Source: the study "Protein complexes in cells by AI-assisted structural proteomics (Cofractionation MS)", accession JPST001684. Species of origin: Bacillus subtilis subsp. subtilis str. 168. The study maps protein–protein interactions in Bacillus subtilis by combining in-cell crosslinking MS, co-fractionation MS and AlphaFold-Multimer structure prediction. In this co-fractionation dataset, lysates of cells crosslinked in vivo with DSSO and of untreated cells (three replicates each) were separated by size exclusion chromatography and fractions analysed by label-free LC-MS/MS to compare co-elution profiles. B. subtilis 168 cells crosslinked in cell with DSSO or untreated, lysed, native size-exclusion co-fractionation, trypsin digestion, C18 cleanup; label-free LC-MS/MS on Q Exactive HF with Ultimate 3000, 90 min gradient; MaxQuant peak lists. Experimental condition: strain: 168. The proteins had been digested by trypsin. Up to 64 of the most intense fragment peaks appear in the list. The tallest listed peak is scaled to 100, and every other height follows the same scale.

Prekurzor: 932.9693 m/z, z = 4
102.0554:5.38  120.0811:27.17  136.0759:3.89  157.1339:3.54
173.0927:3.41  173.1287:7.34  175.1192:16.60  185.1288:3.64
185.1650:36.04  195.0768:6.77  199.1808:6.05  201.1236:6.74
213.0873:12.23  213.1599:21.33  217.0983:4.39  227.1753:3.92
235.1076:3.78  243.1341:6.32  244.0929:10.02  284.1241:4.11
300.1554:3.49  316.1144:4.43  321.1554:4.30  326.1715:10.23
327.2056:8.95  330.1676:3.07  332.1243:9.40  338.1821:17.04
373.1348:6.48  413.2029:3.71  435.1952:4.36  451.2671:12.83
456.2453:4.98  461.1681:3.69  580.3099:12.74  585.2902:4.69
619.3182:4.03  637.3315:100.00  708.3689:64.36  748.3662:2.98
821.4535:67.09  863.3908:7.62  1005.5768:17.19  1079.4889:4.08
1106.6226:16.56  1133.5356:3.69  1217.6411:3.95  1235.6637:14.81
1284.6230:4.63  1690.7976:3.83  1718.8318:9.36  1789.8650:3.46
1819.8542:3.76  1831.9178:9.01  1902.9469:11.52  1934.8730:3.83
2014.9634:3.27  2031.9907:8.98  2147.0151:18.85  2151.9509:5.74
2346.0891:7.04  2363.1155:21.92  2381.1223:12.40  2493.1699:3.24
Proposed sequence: IVNEETNEELIRYDLAEDFSIETAIIAGELYR
Assignment confidence: 0.99
Modified residues: none
Molecular formula: C165H258N40O58
Calculated mass: 3727.8469 Da
Share of listed intensity explained: 86%
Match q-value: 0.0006
Species: Bacillus subtilis
Neutral mass: 3727.848 Da
Order not shown by the fragments: I1-V2, T6-I11, R12-D14, F19-S20, A24-I25
Annotated peaks: y5 at 637.33, y7 at 821.45, y6 at 708.37, a2 at 185.17, imm F at 120.08, b20-H2O at 2363.12, b2 at 213.16, b18 at 2147.02, y9 at 1005.58, y2 at 338.18, y1 at 175.12, y10 at 1106.62, y11 at 1235.66, y3 at 451.27, y4 at 580.31, b20 at 2381.12, b16 at 1902.95, NE internal at 244.09, b14 at 1718.83, b15 at 1831.92, b17 at 2031.99, b3 at 327.21, SI-CO internal at 173.13, SI internal at 201.12, NEE internal at 373.13, EL internal at 243.13, LI-CO internal at 199.18, imm E at 102.06, b4 at 456.25, b5 at 585.29, b11 at 1284.62, AED internal at 316.11, FS-H2O internal at 217.10, y2-NH3 at 321.16, y5-H2O at 619.32, LI internal at 227.18, imm Y at 136.08, FS internal at 235.11, LA internal at 185.13, LA-CO internal at 157.13, DLA internal at 300.16, TA internal at 173.09, b17-NH3 at 2014.96, SIE internal at 330.17